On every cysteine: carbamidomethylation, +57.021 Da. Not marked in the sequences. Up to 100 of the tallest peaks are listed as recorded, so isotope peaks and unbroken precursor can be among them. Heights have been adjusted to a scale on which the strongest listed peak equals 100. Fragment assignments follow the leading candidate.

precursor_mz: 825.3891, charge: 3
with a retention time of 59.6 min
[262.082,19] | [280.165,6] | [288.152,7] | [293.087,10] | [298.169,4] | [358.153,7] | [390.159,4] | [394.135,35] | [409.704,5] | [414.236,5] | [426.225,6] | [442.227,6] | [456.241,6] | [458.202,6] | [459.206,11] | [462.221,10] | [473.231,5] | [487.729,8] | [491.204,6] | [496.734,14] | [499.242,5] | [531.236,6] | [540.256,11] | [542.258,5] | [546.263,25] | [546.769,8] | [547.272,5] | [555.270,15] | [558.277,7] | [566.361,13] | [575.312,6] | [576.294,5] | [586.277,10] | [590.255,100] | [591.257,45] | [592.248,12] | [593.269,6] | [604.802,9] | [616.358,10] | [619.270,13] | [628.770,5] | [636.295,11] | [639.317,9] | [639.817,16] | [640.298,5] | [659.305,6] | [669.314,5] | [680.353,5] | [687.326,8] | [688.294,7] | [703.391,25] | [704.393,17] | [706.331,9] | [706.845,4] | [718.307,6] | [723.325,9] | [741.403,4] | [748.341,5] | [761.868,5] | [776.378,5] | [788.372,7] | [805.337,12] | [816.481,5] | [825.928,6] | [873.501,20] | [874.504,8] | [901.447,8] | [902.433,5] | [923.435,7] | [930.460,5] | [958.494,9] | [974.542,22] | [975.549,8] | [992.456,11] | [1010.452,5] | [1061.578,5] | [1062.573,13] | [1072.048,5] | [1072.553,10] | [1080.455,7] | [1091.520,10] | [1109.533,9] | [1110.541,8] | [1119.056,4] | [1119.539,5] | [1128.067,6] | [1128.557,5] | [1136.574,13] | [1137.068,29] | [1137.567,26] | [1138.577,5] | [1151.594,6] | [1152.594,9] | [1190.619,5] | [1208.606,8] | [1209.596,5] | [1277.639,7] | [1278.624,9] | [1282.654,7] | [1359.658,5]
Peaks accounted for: 288.152: internal SLS, 293.087: y(2), 390.159: internal SSSQ, 394.135: y(3), 458.202: internal PVTC, 473.231: b(5), 590.255: y(5), 591.257: y(5) iso1, 619.270: b(6)-NH3, 636.295: b(6), 718.307: y(6), 723.325: b(7), 805.337: y(7), 923.435: b(9), 992.456: b(10)-H2O, 1010.452: b(10), 1080.455: y(10), 1091.520: b(11)-H2O, 1109.533: b(11), 1110.541: b(11) iso1, 1208.606: b(12), 1277.639: b(13)-H2O, 1278.624: b(13)-NH3
Top hit: QSSGLYSLSSVVSVTSSSQPVTCN, probability 0.98
Molecular formula: C102H168N28O41S
Error: -7.6 ppm
Bonds covered: 13 of 23
Neutral mass: 2473.145 Da
Termini: one end was not made by the enzyme

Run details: The sample is from Homo sapiens. Sample conditions: strain: FreeStyle 293-F; material: cells; treatment: vehicle (DMSO); time: 10 min. Protein cleavage by trypsin.